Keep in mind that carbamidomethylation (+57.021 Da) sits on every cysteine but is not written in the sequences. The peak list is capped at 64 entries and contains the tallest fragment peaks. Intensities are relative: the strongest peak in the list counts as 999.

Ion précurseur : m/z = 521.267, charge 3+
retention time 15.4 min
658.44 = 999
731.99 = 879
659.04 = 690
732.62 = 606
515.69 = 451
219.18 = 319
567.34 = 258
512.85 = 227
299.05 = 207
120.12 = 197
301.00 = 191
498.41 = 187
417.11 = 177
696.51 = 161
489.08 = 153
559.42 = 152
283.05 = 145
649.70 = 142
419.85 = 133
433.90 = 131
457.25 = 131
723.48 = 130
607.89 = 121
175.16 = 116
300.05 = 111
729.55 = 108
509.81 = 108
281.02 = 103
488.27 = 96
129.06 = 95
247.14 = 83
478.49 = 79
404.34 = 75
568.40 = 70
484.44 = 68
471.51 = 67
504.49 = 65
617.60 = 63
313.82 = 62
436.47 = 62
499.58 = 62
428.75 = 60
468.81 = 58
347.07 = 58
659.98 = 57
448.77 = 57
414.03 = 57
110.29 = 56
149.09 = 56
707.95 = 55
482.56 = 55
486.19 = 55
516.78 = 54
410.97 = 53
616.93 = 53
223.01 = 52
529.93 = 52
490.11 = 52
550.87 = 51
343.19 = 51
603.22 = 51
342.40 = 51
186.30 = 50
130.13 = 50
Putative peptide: VFTRPQHEYTQR
Est. probability: 0.99
Elemental formula: C69H104N22O20
Backbone bonds with an ion: 9 of 11
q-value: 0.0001
Neutral mass: 1560.779 Da
Residues the ladder does not order: P5-Q6, T10-Q11
Annotated peaks:
120.12,imm(F)
175.16,y1+
219.18,a2+
247.14,b2+
404.34,y3+
417.11,y6++
433.90,b7++
498.41,b8++
504.49,b4+
515.69,p-H2O+++
529.93,y8++
567.34,y4+
568.40,y4+ iso1
607.89,y9++
658.44,y10++
696.51,y5+
729.55,b6+
731.99,y11++

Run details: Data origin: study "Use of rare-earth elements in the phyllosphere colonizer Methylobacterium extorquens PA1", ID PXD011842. Organism of origin: Methylorubrum extorquens PA1. Protease for the digest: trypsin. These are HCD spectra acquired on Orbitrap Fusion. Fragment tolerance: 0.5 m/z.